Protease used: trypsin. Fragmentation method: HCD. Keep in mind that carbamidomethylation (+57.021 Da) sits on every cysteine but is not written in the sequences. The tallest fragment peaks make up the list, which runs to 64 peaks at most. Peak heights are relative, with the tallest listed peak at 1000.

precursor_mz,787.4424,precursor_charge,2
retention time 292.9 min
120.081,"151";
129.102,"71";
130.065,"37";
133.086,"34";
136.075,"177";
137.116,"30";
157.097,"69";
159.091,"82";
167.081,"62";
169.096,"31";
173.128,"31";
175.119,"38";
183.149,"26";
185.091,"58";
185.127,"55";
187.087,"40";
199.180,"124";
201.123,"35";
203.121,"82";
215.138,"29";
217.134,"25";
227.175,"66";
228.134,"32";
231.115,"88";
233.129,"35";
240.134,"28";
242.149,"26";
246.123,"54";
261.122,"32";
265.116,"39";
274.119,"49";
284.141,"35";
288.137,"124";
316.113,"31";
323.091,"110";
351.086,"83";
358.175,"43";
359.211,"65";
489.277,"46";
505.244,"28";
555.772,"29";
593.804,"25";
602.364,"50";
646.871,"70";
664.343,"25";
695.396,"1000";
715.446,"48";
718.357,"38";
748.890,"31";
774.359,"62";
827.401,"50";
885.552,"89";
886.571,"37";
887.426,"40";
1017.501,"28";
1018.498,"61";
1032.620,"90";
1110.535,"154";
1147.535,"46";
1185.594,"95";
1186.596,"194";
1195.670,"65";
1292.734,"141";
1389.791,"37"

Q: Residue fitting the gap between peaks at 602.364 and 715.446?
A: The two peaks differ by 113.082; this matches leucine or isoleucine (L/I), residue mass 113.084.

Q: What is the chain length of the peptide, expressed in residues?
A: Its length is 15 residues.

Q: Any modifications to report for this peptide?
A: No, none.

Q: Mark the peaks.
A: 175.12 [y1] | 489.28 [y5] | 602.36 [y6] | 715.45 [y7] | 885.55 [y9] | 1032.62 [y10] | 1292.73 [y12] | 646.87 [y12++] | 1389.79 [y13] | 695.40 [y13++] | 185.09 [b2] | 167.08 [b2-H2O] | 157.10 [a2] | 185.13 [int(LA)] | 199.18 [int(LL-CO)] | 227.18 [int(LL)] | 233.13 [int(PY-CO)] | 261.12 [int(PY)] | 358.18 [int(PPY)] | 505.24 [int(PPYF)] | 120.08 [imm. F] | 136.08 [imm. Y]

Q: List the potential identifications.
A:
#1 PSPPYFGLLLASVGR (very strong)

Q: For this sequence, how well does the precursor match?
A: Theoretical m/z = 787.4405, thus error = +2.4 ppm.

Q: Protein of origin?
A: CTP synthase 1 (CTPS1, P17812), residues 536 to 550.

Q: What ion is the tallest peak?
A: m/z 695.396 represents y13++, namely the last 13 residues (PPYFGLLLASVGR), charge 2+.

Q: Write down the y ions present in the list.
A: y1, y5, y6, y7, y9, y10, y12 and y13.